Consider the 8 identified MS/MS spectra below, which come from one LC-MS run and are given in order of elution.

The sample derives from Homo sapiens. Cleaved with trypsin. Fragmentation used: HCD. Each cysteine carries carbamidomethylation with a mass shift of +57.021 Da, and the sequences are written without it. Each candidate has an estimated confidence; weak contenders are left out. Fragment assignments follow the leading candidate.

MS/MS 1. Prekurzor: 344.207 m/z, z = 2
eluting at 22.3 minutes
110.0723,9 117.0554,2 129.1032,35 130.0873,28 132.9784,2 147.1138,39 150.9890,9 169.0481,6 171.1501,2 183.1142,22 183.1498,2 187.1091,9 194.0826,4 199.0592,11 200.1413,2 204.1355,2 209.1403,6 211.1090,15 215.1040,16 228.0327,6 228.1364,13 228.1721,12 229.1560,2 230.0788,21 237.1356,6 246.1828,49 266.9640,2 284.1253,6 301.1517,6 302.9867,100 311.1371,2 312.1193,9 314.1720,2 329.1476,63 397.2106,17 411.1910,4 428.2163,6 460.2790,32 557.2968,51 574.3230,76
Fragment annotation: 147.1138 (y1) | 246.1828 (y2) | 460.2790 (y4) | 574.3230 (y5) | 228.1364 (b2) | 129.1032 (y1-H2O) | 130.0873 (y1-NH3) | 228.1721 (y2-H2O) | 229.1560 (y2-NH3) | 557.2968 (y5-NH3) | 211.1090 (b2-NH3) | 200.1413 (a2) | 187.1091 (DV-CO internal) | 215.1040 (DV internal) | 230.0788 (ND internal) | 314.1720 (DVV internal) | 329.1476 (NDV internal) | 428.2163 (NDVV internal)
Match: LNDVVK (confidence 0.95)

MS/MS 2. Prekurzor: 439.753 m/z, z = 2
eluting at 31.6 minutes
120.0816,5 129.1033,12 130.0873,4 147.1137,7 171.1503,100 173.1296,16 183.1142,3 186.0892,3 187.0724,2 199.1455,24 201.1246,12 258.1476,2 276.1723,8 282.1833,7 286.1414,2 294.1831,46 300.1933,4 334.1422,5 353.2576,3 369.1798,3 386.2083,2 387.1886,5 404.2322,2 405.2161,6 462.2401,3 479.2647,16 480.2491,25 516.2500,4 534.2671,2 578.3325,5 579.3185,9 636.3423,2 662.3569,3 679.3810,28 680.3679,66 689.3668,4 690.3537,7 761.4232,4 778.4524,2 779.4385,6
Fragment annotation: 147.1137 (y1) | 294.1831 (y2) | 480.2491 (y4) | 579.3185 (y5) | 680.3679 (y6) | 779.4385 (y7) | 199.1455 (b2) | 300.1933 (b3) | 129.1033 (y1-H2O) | 130.0873 (y1-NH3) | 276.1723 (y2-H2O) | 405.2161 (y3-H2O) | 462.2401 (y4-H2O) | 662.3569 (y6-H2O) | 761.4232 (y7-H2O) | 282.1833 (b3-H2O) | 171.1503 (a2) | 173.1296 (VT-CO internal) | 183.1142 (VT-H2O internal) | 187.0724 (GQ(deam) internal) | 201.1246 (VT internal) | 258.1476 (TVG internal) | 286.1414 (VGQ(deam) internal) | 334.1422 (GQ(deam)F internal) | 387.1886 (TVGQ(deam) internal) | 120.0816 (immonium F)
Match: VVTVGQ(deam)FK (confidence 0.99)

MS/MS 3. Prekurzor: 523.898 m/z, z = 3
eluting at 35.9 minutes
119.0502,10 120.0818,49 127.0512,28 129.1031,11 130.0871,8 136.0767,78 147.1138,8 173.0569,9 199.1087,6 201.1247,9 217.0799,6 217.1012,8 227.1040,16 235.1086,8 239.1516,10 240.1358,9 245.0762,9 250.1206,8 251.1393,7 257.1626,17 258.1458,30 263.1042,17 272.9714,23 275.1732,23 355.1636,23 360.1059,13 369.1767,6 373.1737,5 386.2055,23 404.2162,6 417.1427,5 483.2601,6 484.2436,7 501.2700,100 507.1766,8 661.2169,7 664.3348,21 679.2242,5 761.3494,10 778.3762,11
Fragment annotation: 147.1138 (y1) | 275.1732 (y2) | 404.2162 (y3) | 501.2700 (y4) | 251.1393 (y4 2+) | 664.3348 (y5) | 778.3762 (y6) | 173.0569 (b2) | 679.2242 (b6) | 129.1031 (y1-H2O) | 130.0871 (y1-NH3) | 257.1626 (y2-H2O) | 258.1458 (y2-NH3) | 386.2055 (y3-H2O) | 483.2601 (y4-H2O) | 484.2436 (y4-NH3) | 761.3494 (y6-NH3) | 417.1427 (b4-H2O) | 661.2169 (b6-H2O) | 199.1087 (PE-CO internal) | 227.1040 (PE internal) | 235.1086 (DF-CO internal) | 245.0762 (DE internal) | 263.1042 (DF internal) | 355.1636 (PEQ internal) | 360.1059 (DEN(deam) internal) | 507.1766 (DFDE internal) | 120.0818 (immonium F) | 136.0767 (immonium Y)
Match: GDFDEN(deam)LNYPEQK (confidence 0.99)

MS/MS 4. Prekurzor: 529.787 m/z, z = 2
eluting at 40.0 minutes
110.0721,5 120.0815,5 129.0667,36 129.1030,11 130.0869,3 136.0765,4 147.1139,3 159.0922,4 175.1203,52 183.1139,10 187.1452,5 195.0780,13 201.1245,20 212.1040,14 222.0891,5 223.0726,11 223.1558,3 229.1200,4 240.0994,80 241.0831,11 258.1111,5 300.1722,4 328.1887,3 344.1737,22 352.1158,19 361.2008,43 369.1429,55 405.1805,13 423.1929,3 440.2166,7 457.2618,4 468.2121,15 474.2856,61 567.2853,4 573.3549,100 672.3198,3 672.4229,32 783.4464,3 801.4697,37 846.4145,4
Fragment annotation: 175.1203 (y1) | 361.2008 (y2) | 474.2856 (y3) | 573.3549 (y4) | 672.4229 (y5) | 801.4697 (y6) | 258.1111 (b2) | 344.1737 (y2-NH3) | 457.2618 (y3-NH3) | 240.0994 (b2-H2O) | 241.0831 (b2-NH3) | 369.1429 (b3-H2O) | 468.2121 (b4-H2O) | 567.2853 (b5-H2O) | 201.1245 (EV-CO internal) | 229.1200 (EV internal) | 300.1722 (LW internal) | 328.1887 (EVV internal) | 159.0922 (immonium W)
Match: Q(deam)QEVVLWR (confidence 0.85); QQ(deam)EVVLWR (confidence 0.10)
Positional isomers that this scan does not fully resolve.

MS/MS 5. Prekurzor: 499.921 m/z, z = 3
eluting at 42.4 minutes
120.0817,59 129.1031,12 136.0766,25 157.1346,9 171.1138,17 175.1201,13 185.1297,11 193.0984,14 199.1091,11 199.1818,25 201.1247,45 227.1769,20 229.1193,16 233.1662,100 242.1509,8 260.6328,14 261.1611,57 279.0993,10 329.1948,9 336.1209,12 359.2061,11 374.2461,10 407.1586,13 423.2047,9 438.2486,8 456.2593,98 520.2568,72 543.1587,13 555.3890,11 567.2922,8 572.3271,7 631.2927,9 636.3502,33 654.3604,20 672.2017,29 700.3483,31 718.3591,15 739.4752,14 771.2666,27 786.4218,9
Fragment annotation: 175.1201 (y1) | 423.2047 (y3) | 520.2568 (y4) | 260.6328 (y4 2+) | 718.3591 (y6) | 261.1611 (b2) | 374.2461 (b3) | 359.2061 (y3-CH4SO) | 456.2593 (y4-CH4SO) | 654.3604 (y6-CH4SO) | 700.3483 (y6-H2O) | 233.1662 (a2) | 157.1346 (LA-CO internal) | 171.1138 (PT-CO internal) | 185.1297 (LA internal) | 199.1091 (PT internal) | 242.1509 (LAG internal) | 279.0993 (YD internal) | 336.1209 (GYD internal) | 407.1586 (AGYD internal) | 120.0817 (immonium F) | 136.0766 (immonium Y)
Match: LFLAGYDPTPTM(ox)R (confidence 0.99)

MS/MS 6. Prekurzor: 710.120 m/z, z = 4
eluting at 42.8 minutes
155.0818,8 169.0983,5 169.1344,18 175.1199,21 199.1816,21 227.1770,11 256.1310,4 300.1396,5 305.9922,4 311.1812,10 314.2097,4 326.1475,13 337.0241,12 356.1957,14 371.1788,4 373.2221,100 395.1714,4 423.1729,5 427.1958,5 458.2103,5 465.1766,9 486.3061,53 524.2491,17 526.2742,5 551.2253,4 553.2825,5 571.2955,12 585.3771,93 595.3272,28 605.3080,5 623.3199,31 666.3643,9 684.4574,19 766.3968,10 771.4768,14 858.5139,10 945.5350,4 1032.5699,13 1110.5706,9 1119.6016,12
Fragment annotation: 175.1199 (y1) | 373.2221 (y3) | 486.3061 (y4) | 585.3771 (y5) | 771.4768 (y7) | 858.5139 (y8) | 945.5350 (y9) | 1032.5699 (y10) | 1119.6016 (y11) | 766.3968 (y16 2+) | 227.1770 (b2) | 314.2097 (b3) | 1110.5706 (b13) | 356.1957 (y3-NH3) | 595.3272 (b6-H2O) | 666.3643 (b7-H2O) | 199.1816 (a2) | 155.0818 (PG internal) | 169.0983 (PA internal) | 256.1310 (SPA internal) | 300.1396 (PAM internal) | 326.1475 (PGGN internal) | 371.1788 (PAMA internal) | 427.1958 (PGSAGG internal)
Match: LISPAMAPGSAGGPVPGGNSSSSSSVVIPTR (confidence 0.90)

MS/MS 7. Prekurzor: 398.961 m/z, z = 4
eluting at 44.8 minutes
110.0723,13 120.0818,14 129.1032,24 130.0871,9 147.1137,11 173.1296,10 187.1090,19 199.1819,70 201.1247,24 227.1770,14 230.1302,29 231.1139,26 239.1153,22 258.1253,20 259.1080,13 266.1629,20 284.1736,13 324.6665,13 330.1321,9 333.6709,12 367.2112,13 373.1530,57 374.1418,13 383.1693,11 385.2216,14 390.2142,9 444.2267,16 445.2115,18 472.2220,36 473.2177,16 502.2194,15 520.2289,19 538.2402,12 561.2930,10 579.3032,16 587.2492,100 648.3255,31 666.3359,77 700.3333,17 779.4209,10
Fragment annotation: 147.1137 (y1) | 284.1736 (y2) | 385.2216 (y3) | 579.3032 (y5) | 666.3359 (y6) | 333.6709 (y6 2+) | 779.4209 (y7) | 390.2142 (y7 2+) | 259.1080 (b2) | 129.1032 (y1-H2O) | 130.0871 (y1-NH3) | 266.1629 (y2-H2O) | 367.2112 (y3-H2O) | 561.2930 (y5-H2O) | 648.3255 (y6-H2O) | 324.6665 (y6-H2O 2+) | 231.1139 (a2) | 330.1321 (DVD internal) | 383.1693 (SGHT internal) | 110.0723 (immonium H) | 120.0818 (immonium F)
Match: (pyro)-QFDVDILISGHTHK (confidence 0.99)

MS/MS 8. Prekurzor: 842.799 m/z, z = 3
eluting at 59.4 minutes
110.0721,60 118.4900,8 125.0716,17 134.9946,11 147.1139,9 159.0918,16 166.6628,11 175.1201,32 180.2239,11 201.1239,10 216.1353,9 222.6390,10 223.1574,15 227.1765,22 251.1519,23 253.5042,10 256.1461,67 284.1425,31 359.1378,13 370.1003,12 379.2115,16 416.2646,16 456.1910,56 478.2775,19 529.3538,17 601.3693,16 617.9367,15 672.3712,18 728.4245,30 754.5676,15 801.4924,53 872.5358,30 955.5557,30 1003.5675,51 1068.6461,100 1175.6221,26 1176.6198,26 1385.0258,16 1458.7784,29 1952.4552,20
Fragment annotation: 175.1201 (y1) | 601.3693 (y5) | 801.4924 (y7) | 872.5358 (y8) | 1003.5675 (y9) | 1175.6221 (y11) | 1458.7784 (y13) | 728.4245 (b7) | 955.5557 (b9) | 478.2775 (b9 2+) | 1068.6461 (b10) | 1176.6198 (b22 2+) | 201.1239 (SL internal) | 223.1574 (IH-CO internal) | 227.1765 (LI internal) | 251.1519 (IH internal) | 256.1461 (PW-CO internal) | 284.1425 (PW internal) | 359.1378 (WGD internal) | 456.1910 (PWGD internal) | 110.0721 (immonium H) | 159.0918 (immonium W)
Match: IGLIHGHQVIPWGDMASLALLQ(deam)R (confidence 0.90)